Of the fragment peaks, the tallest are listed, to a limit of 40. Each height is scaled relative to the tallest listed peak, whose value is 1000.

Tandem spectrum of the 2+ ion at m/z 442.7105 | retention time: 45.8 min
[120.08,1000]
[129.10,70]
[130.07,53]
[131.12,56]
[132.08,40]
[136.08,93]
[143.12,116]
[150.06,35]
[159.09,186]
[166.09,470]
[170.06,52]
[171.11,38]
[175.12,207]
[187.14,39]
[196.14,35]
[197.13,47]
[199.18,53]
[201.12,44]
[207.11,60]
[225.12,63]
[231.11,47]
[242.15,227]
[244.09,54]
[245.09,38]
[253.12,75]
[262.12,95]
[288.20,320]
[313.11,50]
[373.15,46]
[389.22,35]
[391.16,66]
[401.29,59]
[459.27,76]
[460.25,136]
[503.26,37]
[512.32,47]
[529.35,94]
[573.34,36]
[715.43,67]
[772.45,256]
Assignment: IQFNESF
Chance of being right: 0.98
Alternative assignments: none in contention
PTMs: none
Formula: C41H57N9O13
Matched intensity: 47%
Backbone bonds with an ion: 5 of 6
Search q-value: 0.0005
Protein match: Cytochrome c oxidase subunit 4 isoform 1, mitochondrial (Cox4i1, P19783)
Precursor neutral mass: 883.406 Da
Peptide ends: one end was not made by the enzyme
Residues the ladder does not order: I1-Q2
Ions assigned:
ion	m/z
y1	166.09
y2	253.12
b2	242.15
b3	389.22
b4	503.26
b2-NH3	225.12
internal-NE	244.09
internal-FN	262.12
internal-FNE-H2O	373.15
internal-FNE	391.16
F immonium	120.08

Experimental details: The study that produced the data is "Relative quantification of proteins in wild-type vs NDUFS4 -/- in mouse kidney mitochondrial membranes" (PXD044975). Source organism: Mus musculus. Peptides were produced with trypsin as the protease. Instrument: Q Exactive HF (fragmentation by HCD).